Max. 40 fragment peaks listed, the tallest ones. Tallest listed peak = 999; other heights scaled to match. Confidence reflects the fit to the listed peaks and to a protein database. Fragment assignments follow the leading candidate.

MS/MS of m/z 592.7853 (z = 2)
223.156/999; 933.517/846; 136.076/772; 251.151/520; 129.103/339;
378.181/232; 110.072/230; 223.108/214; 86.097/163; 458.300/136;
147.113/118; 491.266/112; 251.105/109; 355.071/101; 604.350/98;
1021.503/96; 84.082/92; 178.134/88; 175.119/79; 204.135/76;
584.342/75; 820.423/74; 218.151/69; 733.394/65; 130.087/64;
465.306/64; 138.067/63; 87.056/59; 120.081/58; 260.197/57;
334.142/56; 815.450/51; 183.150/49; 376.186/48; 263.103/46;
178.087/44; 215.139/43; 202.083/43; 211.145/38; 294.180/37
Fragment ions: {"147.113": "y1+", "204.135": "y2+", "378.181": "y3+", "491.266": "y4+", "604.350": "y5+", "733.394": "y6+", "820.423": "y7+", "1021.503": "y9+", "251.105": "b2+", "129.103": "y1-H2O+", "130.087": "y1-NH3+", "223.108": "a2+", "84.082": "Imm-K-NH3", "86.097": "Imm-L/I", "87.056": "Imm-N", "136.076": "Imm-Y"}
Candidate peptides: {"YSNSELLC(+71.04)GK": 0.90}
Modified residues: propionamide on C8
Theoretical neutral mass: 1183.5543 Da
Explained intensity: 41%
Bond coverage: 9 of 9
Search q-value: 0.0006
Protein's organism: Ectocarpus siliculosus
Observed mass: 1183.556 Da
Residues whose order the peaks leave open: none

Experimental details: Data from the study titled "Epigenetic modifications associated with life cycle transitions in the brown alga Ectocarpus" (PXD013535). This one is from Ectocarpus siliculosus. The sample: strain: Ec32; material: histones from isolated nuclei; extract: acid-extracted histones, SDS-PAGE gel band, protease digest. The digestion used trypsin. The peptide ions were fragmented by HCD; the mass spectrometer was Q Exactive HF-X.